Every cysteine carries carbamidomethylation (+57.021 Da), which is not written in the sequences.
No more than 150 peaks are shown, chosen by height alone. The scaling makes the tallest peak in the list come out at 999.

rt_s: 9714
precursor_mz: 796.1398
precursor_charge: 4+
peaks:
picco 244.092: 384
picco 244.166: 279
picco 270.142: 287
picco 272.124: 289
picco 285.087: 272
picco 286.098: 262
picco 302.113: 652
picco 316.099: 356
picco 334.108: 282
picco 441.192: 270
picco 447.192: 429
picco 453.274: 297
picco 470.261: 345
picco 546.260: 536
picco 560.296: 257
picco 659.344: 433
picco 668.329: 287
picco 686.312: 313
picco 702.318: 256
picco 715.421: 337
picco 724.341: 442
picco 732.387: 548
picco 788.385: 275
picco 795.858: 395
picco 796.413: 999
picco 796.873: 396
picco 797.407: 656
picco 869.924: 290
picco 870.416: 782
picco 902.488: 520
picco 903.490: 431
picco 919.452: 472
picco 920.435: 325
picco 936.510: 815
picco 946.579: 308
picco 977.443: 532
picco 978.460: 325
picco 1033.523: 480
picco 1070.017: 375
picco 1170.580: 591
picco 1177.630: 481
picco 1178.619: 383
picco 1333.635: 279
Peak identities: y5 = 560.296 | y7 +TA = 732.387 | y9 +GI = 902.488 | y10 +M = 1033.523 | y11 +H = 1170.580 | y12 +Y = 1333.635 | y14(2+) +NQ = 788.385 | y15(2+) +Y = 869.924 | y16(2+) +V = 919.452 | y18(2+) +WD = 1070.017 | b5 = 546.260 | b6 +I = 659.344 | internal VDG = 272.124 | internal DSM-18 = 316.099 | internal DSM = 334.108 | internal DSMI = 447.192 | y9 M+1 = 903.490
Possible sequences:
1. LVDSMIVDGLWDVYNQYHMGITAENVAK: 90%
Modifications: none
Formula: C142H217N35O44S2
Precursor error: +1.3 ppm
Cleavages seen: 12 of 27
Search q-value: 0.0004
Organism: Cupriavidus metallidurans

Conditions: The analysed material came from Cupriavidus metallidurans CH34. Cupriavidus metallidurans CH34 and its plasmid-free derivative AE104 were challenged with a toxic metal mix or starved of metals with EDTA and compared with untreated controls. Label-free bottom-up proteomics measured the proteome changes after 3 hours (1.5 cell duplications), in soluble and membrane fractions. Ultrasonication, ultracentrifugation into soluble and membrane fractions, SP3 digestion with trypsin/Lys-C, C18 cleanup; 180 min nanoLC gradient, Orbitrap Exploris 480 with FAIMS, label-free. Recorded for this sample: medium: Tris-buffered mineral salt medium with sodium gluconate. Digestion enzyme: trypsin. Instrument used: Orbitrap Exploris 480. Fragmentation used: HCD.